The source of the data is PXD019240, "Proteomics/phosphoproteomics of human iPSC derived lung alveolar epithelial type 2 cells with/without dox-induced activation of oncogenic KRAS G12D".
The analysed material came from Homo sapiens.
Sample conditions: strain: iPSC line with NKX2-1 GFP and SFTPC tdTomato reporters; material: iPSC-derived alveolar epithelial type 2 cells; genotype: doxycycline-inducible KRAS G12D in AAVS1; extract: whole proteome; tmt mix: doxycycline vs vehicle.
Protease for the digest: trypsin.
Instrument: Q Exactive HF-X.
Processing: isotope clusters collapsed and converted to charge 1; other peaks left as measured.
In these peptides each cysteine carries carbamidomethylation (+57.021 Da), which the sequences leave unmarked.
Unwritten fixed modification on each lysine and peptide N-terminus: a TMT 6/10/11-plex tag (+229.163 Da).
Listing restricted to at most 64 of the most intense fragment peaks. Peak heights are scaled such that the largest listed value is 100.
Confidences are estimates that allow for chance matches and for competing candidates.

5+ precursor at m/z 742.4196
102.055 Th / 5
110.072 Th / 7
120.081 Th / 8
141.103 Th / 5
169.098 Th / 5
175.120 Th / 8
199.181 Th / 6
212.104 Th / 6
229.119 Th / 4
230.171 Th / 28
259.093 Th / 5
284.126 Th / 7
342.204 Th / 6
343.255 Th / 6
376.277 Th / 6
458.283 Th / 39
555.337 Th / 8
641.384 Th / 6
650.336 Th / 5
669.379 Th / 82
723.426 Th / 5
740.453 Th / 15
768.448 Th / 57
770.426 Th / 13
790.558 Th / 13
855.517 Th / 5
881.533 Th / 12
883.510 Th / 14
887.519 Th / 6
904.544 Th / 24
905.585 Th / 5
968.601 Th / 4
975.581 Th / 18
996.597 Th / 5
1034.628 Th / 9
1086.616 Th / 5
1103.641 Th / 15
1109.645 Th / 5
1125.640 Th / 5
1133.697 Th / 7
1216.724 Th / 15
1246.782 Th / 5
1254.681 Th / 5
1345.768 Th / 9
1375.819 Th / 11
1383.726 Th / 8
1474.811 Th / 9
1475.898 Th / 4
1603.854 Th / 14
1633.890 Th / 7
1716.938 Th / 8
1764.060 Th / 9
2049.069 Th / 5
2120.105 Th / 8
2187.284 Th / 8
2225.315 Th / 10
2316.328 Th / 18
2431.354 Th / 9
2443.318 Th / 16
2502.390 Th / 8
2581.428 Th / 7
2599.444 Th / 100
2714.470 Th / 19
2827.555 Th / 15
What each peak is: y1 +R at 175.120, y6 at 904.544, y7 +A at 975.581, y8 +Q at 1103.641, y9 +I at 1216.724, y10 +E at 1345.768, y11 +E at 1474.811, y12 +E at 1603.854, y13 +L at 1716.938, y15 +KL at 2187.284, y16 +E at 2316.328, y17 +D at 2431.354, y18 +A at 2502.390, y19 +P at 2599.444, y20 +D at 2714.470, y21 +L at 2827.555, b1 +I at 343.255, b2 +D at 458.283, b3 +P at 555.337, b4 +N at 669.379, b5 +V at 768.448, b6 +L at 881.533, b8 +LD at 1109.645, y6-NH3 at 887.519, y8-NH3 at 1086.616, y19-H2O at 2581.428, a4 at 641.384, a5 at 740.453, internal-PA-CO at 141.103, internal-PA at 169.098, internal-PN at 212.104, internal-LD at 229.119, internal-EE at 259.093, internal-DPA at 284.126, internal-LLD at 342.204, internal-PADEK at 770.426, internal-PADEKL at 883.510, imm(E) at 102.055, intact tag at 230.171
Hits:
  IDPNVLLDPADEKLLEEEIQAPTSSKR - high, 99%
Modifications: only the fixed ones
Mass error: +0.4 ppm
Explained intensity: 78%
Bonds covered: 21 of 26
Protein: RNA polymerase II-associated factor 1 homolog (PAF1, Q8N7H5)
Species: Homo sapiens